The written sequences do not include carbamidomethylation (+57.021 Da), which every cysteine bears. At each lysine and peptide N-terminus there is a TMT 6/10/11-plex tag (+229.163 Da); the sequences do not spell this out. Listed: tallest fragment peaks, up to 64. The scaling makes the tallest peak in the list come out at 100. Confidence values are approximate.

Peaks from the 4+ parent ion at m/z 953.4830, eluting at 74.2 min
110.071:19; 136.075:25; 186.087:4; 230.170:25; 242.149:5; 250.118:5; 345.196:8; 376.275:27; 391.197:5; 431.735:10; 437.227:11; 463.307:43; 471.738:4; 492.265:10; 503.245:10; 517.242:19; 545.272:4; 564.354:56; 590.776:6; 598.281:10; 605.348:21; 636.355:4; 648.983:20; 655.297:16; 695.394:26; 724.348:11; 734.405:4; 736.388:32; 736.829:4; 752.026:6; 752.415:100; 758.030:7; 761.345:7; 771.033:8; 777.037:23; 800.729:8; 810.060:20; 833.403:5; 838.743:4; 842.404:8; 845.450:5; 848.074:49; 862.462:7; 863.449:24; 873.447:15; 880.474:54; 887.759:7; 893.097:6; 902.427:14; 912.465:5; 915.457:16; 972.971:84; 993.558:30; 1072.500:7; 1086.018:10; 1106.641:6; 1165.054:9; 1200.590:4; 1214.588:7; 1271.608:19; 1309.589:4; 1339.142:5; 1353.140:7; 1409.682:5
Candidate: DFIMHCFEYKDPETGVNYLIQGMTSK, high
Mods: only the fixed ones
Calculated monoisotopic mass: 3809.9076 Da
Error: -1.2 ppm
Intensity explained: 90%
Bonds covered: 24 of 25
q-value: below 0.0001
Order not shown by the fragments: P12-E13
What each peak is: 110.071 is immonium H; 136.075 is immonium Y; 186.087 is int QG; 230.170 is whole tag; 242.149 is int IQ; 345.196 is b1+; 376.275 is y1+; 391.197 is int NYL; 431.735 is y6-H2O++; 437.227 is b5++; 463.307 is y2+; 492.265 is b2+; 517.242 is b6++; 564.354 is y3+; 590.776 is b7++; 598.281 is int PETGVN; 605.348 is b3+; 636.355 is int YKD; 648.983 is b11+++; 655.297 is b8++; 695.394 is y4+; 724.348 is b13+++; 734.405 is y5-H2O+; 736.388 is b4+; 736.829 is b9++; 752.415 is y5+; 758.030 is b14+++; 777.037 is b15+++; 810.060 is b16+++; 845.450 is a5+; 848.074 is b17+++; 862.462 is y6-H2O+; 863.449 is y6-NH3+; 873.447 is b5+; 880.474 is y6+; 902.427 is b18+++; 915.457 is b10++; 972.971 is b11++; 993.558 is y7+; 1086.018 is b13++; 1106.641 is y8+; 1165.054 is b15++; 1214.588 is b16++; 1271.608 is b17++; 1309.589 is b8+; 1353.140 is b18++; 1409.682 is b19++

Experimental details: Sample from Mus musculus. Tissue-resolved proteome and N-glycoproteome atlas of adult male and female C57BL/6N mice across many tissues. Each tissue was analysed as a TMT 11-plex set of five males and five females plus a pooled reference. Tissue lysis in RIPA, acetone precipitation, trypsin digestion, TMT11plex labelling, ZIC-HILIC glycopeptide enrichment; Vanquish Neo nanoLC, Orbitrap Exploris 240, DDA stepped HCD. Recorded for this sample: strain: C57BL/6N; sex: male and female mixed in TMT set. For digestion, trypsin was used. The instrument was Orbitrap Exploris 240, and the fragmentation method was HCD.